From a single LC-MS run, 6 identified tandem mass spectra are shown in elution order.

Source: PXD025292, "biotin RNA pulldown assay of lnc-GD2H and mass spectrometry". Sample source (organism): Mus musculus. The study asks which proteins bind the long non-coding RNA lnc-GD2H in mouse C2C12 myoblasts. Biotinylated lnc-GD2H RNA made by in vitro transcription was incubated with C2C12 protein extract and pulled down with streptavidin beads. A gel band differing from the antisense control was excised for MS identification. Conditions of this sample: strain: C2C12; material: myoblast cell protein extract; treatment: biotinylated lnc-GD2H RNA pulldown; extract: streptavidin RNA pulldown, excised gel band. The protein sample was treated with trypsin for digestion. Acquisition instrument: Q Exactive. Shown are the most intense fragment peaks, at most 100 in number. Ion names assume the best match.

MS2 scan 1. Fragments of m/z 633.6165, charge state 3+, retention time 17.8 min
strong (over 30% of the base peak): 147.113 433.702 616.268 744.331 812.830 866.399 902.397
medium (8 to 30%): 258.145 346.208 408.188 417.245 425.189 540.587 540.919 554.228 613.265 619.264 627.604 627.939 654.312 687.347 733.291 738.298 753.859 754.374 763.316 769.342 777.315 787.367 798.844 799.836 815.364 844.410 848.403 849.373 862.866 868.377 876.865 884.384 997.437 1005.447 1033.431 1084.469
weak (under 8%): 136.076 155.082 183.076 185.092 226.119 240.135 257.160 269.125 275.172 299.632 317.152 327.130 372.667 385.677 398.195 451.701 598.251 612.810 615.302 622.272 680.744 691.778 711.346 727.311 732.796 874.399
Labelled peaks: {"y1": 147.113, "y2-H2O": 257.160, "y2-NH3": 258.145, "b2-NH3": 269.125, "y2": 275.172, "b5-H2O^2": 299.632, "y3": 346.208, "b6^2": 372.667, "b7^2": 408.188, "y4": 417.245, "y8-NH3^2": 425.189, "y8^2": 433.702, "b8^2": 451.701, "b5-H2O": 598.251, "b5": 616.268, "prec-H2O^3": 627.604, "prec-NH3^3": 627.939, "b13-H2O^2": 732.796, "b13-NH3^2": 733.291, "b6": 744.331, "y7": 769.342, "b14^2": 777.315, "a7": 787.367, "b15^2": 812.830, "b7": 815.364, "y8-NH3": 849.373, "y8": 866.399, "a8": 874.399, "b16^2": 876.865, "b8-H2O": 884.384, "b8": 902.397, "y9": 997.437, "a9": 1005.447, "b9": 1033.431, "y10": 1084.469}
Top hit: ERNTDQASMPDNTAAQK + a sodium ion in place of a proton (+21.982 Da) (site open) (0.90)
Precursor neutral mass: 1897.828 Da

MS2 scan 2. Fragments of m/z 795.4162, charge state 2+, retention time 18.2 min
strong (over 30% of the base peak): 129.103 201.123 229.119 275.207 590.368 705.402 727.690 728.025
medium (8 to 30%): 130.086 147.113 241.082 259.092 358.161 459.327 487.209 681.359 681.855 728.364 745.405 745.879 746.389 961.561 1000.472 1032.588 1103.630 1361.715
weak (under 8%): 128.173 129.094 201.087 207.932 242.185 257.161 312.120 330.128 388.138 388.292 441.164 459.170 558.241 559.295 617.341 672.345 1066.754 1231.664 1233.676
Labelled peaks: {"y1-H2O": 129.103, "y1-NH3": 130.086, "y1": 147.113, "internal-EA": 201.087, "a2": 201.123, "b2": 229.119, "internal-EE-H2O": 241.082, "internal-LK": 242.185, "internal-QK": 257.161, "internal-EE": 259.092, "y2": 275.207, "internal-EEA-H2O": 312.120, "internal-EEA": 330.128, "b3": 358.161, "internal-EEE": 388.138, "y3": 388.292, "internal-EEEA": 459.170, "y4": 459.327, "b4": 487.209, "b5": 558.241, "y5": 590.368, "y12-H2O^2": 672.345, "y12^2": 681.359, "y12^2+i": 681.855, "y6": 705.402, "y13^2": 745.879, "y8": 961.561, "b9": 1000.472, "y9": 1032.588, "y10": 1103.630, "y12": 1361.715}
Top hit: VEEEAAQKN(+0.98)MALKK (0.99)
Cleavages seen: 12 of 13
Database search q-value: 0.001
Precursor neutral mass: 1588.818 Da

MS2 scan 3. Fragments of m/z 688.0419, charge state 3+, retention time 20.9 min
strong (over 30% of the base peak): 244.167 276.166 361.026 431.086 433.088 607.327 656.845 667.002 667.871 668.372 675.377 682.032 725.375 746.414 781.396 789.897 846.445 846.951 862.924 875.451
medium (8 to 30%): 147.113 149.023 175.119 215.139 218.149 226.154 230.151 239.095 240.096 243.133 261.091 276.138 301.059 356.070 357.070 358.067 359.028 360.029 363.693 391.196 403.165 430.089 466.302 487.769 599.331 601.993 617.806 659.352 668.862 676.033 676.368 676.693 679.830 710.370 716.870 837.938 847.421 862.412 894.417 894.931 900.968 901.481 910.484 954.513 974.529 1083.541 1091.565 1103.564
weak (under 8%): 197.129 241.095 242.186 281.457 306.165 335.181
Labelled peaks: {"y1": 147.113, "a2": 215.139, "y2-H2O": 226.154, "b2": 243.133, "y2": 244.167, "b4-H2O": 466.302, "y10^2": 599.331, "y15^3": 607.327, "y11-NH3^2": 659.352, "y11^2": 667.871, "y11^2+i": 668.372, "prec-H2O^3": 682.032, "b6-H2O": 710.370, "y12-NH3^2": 716.870, "y12^2": 725.375, "y13-NH3^2": 781.396, "y13^2": 789.897, "y14-NH3^2": 837.938, "y14^2": 846.445, "y14^2+i": 846.951, "b7-H2O": 847.421, "b15-H2O^2": 900.968, "y15-H2O^2": 901.481, "y15^2": 910.484}
Top hit: ELKLEN(+0.98)HQENLRGQKPK (0.98)
Cleavages seen: 8 of 16
Precursor neutral mass: 2061.104 Da

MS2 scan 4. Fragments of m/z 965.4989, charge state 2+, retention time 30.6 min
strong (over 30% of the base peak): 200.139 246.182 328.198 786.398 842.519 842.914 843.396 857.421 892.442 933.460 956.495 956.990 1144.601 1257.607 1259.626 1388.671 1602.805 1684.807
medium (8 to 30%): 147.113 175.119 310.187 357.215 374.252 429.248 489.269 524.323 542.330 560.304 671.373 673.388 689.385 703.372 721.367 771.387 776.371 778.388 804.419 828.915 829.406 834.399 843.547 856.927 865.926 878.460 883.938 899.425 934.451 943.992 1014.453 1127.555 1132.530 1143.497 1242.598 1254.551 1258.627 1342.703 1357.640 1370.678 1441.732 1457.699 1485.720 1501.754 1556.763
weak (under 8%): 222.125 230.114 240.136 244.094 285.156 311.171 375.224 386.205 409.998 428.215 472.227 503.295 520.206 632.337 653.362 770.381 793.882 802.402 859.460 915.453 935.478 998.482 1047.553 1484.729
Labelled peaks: {"y1": 147.113, "b2": 200.139, "internal-QT": 230.114, "internal-NE": 244.094, "y2": 246.182, "b3-H2O": 310.187, "b3-NH3": 311.171, "b3": 328.198, "y3-H2O": 357.215, "y3": 375.224, "internal-ELAN": 428.215, "b4": 429.248, "y4": 489.269, "b5-H2O": 524.323, "b5": 542.330, "y5": 560.304, "b6-H2O": 653.362, "b6": 671.373, "y6": 673.388, "b13^2": 721.367, "b14^2": 778.388, "b7": 786.398, "b15-NH3^2": 834.399, "b15^2": 842.914, "y15-H2O^2": 856.927, "y15-NH3^2": 857.421, "y8": 859.460, "y15^2": 865.926, "b16-NH3^2": 883.938, "b16^2": 892.442, "b8": 915.453, "prec-H2O^2": 956.495, "prec-NH3^2": 956.990, "y10-NH3": 1127.555, "y10": 1144.601, "y11-NH3": 1242.598, "b11": 1257.607, "y11": 1259.626, "a12": 1342.703, "b12": 1370.678, "y12": 1388.671, "b13": 1441.732, "y13-NH3": 1484.729, "y13-NH3+i": 1485.720, "y13": 1501.754, "y14": 1602.805, "b15": 1684.807}
Top hit: AKQTLEN(+0.98)ERGELANEVK (0.99)
Cleavages seen: 14 of 16
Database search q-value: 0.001
Precursor neutral mass: 1928.983 Da

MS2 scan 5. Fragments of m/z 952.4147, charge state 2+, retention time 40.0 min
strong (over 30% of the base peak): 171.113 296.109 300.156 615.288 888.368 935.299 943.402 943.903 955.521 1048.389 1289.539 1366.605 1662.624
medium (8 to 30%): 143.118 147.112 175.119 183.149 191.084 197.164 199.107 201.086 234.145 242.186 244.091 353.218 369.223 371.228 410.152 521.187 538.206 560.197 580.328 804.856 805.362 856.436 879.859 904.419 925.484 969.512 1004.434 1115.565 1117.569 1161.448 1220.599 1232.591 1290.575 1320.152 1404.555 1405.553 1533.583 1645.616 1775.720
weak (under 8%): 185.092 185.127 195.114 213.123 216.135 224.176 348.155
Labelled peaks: {"y1": 147.112, "b2-H2O": 224.176, "b2": 242.186, "internal-DQ": 244.091, "y2": 296.109, "b3-H2O": 353.218, "b3": 371.228, "y3": 410.152, "y4-NH3": 521.187, "y4": 538.206, "b5": 615.288, "b13^2": 804.856, "b13^2+i": 805.362, "b7": 856.436, "y14-NH3^2": 879.859, "y14^2": 888.368, "y7": 935.299, "prec-H2O^2": 943.402, "prec-NH3^2": 943.903, "b8": 969.512, "y8": 1048.389, "y9": 1161.448, "y10": 1289.539, "b11": 1366.605, "y11": 1404.555, "y11+i": 1405.553, "y12": 1533.583, "y13-NH3": 1645.616, "y13": 1662.624, "y14": 1775.720}
Top hit: KLEEDQIIMEDQNC(+45.99)K with a sodium ion in place of a proton (+21.982 Da) (unlocalised) (0.90)
Precursor neutral mass: 1902.815 Da

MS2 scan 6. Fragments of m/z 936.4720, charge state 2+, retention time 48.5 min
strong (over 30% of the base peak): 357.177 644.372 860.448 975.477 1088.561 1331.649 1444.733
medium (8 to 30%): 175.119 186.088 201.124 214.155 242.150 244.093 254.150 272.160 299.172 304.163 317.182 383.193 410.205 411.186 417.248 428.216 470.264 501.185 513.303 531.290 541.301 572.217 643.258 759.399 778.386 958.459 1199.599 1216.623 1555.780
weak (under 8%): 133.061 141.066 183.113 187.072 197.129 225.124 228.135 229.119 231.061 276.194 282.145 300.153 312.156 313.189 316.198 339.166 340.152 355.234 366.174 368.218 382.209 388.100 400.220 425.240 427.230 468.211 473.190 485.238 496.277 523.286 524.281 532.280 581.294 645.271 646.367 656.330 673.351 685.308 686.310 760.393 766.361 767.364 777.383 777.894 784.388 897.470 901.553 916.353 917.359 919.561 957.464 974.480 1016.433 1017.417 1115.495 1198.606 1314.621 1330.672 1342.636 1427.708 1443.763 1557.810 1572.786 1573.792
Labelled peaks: {"y1": 175.119, "b2": 187.072, "internal-N(+0.98)L-CO": 201.124, "internal-LQ-CO": 214.155, "internal-LN": 228.135, "internal-N(+0.98)L": 229.119, "internal-LQ": 242.150, "internal-DQ": 244.093, "a3": 272.160, "b3-H2O": 282.145, "b3": 300.153, "y2": 304.163, "internal-LQI": 355.234, "internal-N(+0.98)LQ": 357.177, "y3-NH3": 400.220, "b4-H2O": 410.205, "b4-NH3": 411.186, "y3": 417.248, "b4": 428.216, "internal-N(+0.98)LQI": 470.264, "internal-QIDQ": 485.238, "a5": 513.303, "b5-H2O": 523.286, "y4": 531.290, "b5": 541.301, "y5": 644.372, "b6": 656.330, "y6": 759.399, "b7-NH3": 767.364, "y13-H2O^2": 777.894, "y13-NH3^2": 778.386, "b7": 784.388, "y7": 860.448, "b8": 897.470, "y8-H2O": 957.464, "y8-NH3": 958.459, "y8": 975.477, "y9": 1088.561, "y10-H2O": 1198.606, "y10-NH3": 1199.599, "y10": 1216.623, "y11-NH3": 1314.621, "y11": 1331.649, "y12-NH3": 1427.708, "y12": 1444.733, "y13": 1572.786, "y13+i": 1573.792}
Top hit: AN(+0.98)LQIDQIN(+0.98)TDLNLER (0.85) or ANLQ(+0.98)IDQIN(+0.98)TDLNLER (0.10)
The peaks do not settle the modification site.
Cleavages seen: 14 of 15
Precursor neutral mass: 1870.929 Da